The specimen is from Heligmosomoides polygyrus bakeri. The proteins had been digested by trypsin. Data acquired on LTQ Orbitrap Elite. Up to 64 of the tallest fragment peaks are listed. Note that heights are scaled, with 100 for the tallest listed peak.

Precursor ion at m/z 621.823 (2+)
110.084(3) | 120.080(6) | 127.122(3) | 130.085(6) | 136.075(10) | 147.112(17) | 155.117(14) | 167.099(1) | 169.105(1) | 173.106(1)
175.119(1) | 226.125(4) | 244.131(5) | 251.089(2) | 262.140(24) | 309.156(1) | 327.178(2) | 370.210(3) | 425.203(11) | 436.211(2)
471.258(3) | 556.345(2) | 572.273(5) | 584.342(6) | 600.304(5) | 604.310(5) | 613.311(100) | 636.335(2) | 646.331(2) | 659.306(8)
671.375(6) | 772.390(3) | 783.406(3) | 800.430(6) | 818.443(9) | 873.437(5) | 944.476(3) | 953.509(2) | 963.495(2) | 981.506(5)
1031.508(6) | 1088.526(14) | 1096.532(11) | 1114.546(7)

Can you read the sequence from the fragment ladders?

Precursor (2+) at m/z 621.823: neutral mass 1241.631 Da.

The y ladder begins at 19.018 (water plus a proton) and is read from the C-terminus:
y1 147.112: +128.094 = K
y2 262.140: +115.028 = D
y3 425.203: +163.063 = Y
y4 572.273: +147.070 = F
y5 659.306: +87.033 = S
y6 772.390: +113.084 = L/I
y7 873.437: +101.047 = T
y8 944.476: +71.039 = A
y9 1031.508: +87.032 = S
y10 1088.526: +57.018 = G
What remains between the final y ion and the whole peptide (MH+)? 154.11 = K with the terminal +26.02

The b series is read from the N-terminus and starts from a proton (1.007):
b1 155.117: +154.110 = K with the terminal +26.02
b 370.210: +215.093 = a gap that may be N + T, or Q + S (this step gives no order)
b 471.258: +101.048 = T
b 584.342: +113.084 = L/I
b 671.375: +87.033 = S
b 818.443: +147.068 = F
b 981.506: +163.063 = Y
b 1096.532: +115.026 = D
From the last b ion to the whole peptide (MH+, less water): 128.10 = K

For the matched peptide, (+26)-KGSATISFYDK, the calculated mass is 1241.629 Da. The masses do not tell L from I, so that choice is not read from the ladders.

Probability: 90%
Matched peaks:
- immonium F, 120.080
- a1, 127.122
- y1-17, 130.085
- immonium Y, 136.075
- y1, 147.112
- b1, 155.117
- y2-18, 244.131
- y2, 262.140
- b4, 370.210
- y3, 425.203
- b5, 471.258
- a6, 556.345
- y4, 572.273
- b6, 584.342
- p-17^2, 613.311
- y5, 659.306
- b7, 671.375
- y6, 772.390
- b8-18, 800.430
- b8, 818.443
- y7, 873.437
- y8, 944.476
- a9, 953.509
- b9-18, 963.495
- b9, 981.506
- y9, 1031.508
- y10, 1088.526
- b10, 1096.532